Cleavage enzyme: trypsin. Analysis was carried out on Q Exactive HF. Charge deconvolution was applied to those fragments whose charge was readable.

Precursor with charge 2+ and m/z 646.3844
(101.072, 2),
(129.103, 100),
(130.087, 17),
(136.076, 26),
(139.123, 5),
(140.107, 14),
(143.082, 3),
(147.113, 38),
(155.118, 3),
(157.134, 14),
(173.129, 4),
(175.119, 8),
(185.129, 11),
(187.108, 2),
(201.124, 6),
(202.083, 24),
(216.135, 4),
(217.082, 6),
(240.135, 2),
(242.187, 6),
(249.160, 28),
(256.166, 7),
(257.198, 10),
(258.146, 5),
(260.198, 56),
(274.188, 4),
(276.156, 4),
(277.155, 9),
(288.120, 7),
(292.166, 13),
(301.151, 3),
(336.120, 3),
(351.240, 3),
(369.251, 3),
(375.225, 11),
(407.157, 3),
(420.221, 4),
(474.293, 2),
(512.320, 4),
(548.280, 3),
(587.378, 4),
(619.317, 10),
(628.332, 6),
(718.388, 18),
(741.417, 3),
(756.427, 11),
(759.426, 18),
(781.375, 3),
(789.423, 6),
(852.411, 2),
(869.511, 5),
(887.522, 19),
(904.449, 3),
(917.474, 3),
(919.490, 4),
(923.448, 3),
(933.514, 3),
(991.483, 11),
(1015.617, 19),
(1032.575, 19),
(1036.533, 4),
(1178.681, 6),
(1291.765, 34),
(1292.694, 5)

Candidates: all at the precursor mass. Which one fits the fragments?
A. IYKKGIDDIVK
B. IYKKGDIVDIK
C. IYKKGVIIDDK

Answer: B
Matched b and y ions: 8 for A, 11 for B and 6 for C.

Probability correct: 99%
Peak annotations: {"129.103": "y1-H2O+", "260.198": "y2+", "147.113": "y1+", "1291.765": "parent+", "249.160": "a2+", "136.076": "Imm-Y", "1015.617": "y9+", "887.522": "y8+", "1032.575": "b9+", "759.426": "y7+", "130.087": "y1-NH3+", "292.166": "int(YK)", "375.225": "y3+", "257.198": "int(KK)", "277.155": "b2+", "1178.681": "y10+", "242.187": "y2-H2O+", "869.511": "y8-H2O+", "587.378": "y5+", "301.151": "int(KGD)", "741.417": "y7-H2O+", "474.293": "y4+"}